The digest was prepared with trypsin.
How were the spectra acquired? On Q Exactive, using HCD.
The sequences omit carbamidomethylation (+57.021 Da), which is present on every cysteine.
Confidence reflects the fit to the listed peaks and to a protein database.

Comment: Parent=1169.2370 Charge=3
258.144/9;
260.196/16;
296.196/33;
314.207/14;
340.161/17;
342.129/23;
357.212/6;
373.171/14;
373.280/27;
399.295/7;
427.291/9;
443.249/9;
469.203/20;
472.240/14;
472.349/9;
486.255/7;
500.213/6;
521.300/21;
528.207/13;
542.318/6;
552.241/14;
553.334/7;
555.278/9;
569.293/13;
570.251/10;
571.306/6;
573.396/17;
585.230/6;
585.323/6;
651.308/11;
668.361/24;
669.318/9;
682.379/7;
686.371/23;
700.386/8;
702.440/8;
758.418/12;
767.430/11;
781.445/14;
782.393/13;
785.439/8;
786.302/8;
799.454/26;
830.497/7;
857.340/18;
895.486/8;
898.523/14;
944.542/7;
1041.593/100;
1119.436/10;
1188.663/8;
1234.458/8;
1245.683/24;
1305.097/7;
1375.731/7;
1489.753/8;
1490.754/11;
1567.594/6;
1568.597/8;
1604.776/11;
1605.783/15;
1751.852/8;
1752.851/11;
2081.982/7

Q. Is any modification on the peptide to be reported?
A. Nope.

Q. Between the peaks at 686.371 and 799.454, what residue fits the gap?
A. Observed difference: 113.083. Matching residue: leucine or isoleucine (L/I). Residue mass: 113.084.

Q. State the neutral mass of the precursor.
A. 3504.689 Da, the result of (m/z minus 1.00728) times 3.

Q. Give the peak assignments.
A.
mz,ion
260.196,y2
373.280,y3
472.349,y4
573.396,y5
702.440,y6
830.497,y7
944.542,y8
1041.593,y9
521.300,y9++
1188.663,y10
1245.683,y11
1489.753,y13
1604.776,y14
1751.852,y15
314.207,b3
427.291,b4
542.318,b5
686.371,b7
799.454,b8
898.523,b9
296.196,b3-H2O
668.361,b7-H2O
781.445,b8-H2O
399.295,a4
258.144,int. SGI
340.161,int. PNQ
342.129,int. PDE
357.212,int. SGIV
373.171,int. IDSG
443.249,int. TLID
469.203,int. PNQE
528.207,int. PDEW
570.251,int. PNQET
585.230,int. PDEWG
669.318,int. PNQETV
1490.754,y13 isotope
1605.783,y14 isotope
1752.851,y15 isotope

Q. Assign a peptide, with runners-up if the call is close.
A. VTLIDSGIVPDEWGSNAFDDEGFPNQETVLIK
Probability: 99%